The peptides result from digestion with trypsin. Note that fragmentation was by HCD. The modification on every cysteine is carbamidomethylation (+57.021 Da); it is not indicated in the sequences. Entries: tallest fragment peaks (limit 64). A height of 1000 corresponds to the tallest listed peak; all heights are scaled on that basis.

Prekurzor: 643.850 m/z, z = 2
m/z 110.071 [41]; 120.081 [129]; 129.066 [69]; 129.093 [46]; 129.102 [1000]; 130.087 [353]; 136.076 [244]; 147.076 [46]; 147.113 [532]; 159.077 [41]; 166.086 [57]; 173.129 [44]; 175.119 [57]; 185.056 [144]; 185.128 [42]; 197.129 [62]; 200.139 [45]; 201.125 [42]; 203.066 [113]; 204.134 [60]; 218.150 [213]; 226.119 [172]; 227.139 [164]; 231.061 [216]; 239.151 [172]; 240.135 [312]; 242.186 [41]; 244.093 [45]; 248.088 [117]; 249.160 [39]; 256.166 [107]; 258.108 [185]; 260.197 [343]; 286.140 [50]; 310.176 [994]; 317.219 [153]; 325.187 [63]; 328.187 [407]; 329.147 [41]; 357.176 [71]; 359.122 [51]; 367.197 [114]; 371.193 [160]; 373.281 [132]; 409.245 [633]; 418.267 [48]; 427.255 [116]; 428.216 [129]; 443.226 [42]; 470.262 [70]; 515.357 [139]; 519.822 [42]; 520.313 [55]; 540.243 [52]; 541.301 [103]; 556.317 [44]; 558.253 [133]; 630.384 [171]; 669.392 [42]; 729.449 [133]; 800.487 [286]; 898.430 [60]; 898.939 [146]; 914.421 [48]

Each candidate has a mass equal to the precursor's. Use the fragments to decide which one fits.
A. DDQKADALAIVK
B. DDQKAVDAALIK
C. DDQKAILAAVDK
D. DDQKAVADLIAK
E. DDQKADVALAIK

B. Matched b and y fragment ions: 6 for A, 11 for B, 6 for C, 8 for D and 8 for E.

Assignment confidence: very high
Interpreted peaks:
  129.102 y1-H2O
  147.113 y1
  130.087 y1-NH3
  260.197 y2
  800.487 y8
  231.061 b2
  258.108 int(DAA)
  630.384 y6
  371.193 int(DAAL)
  515.357 y5
  558.253 b5
  729.449 y7
  373.281 y3
  203.066 a2
  256.166 int(AAL)
  357.176 int(AVDA)
  520.313 y10-NH3++
  540.243 b5-H2O
  359.122 b3
  286.140 int(AVD)
  914.421 b9
  519.822 y10-H2O++
  443.226 int(DQKA)
  242.186 y2-H2O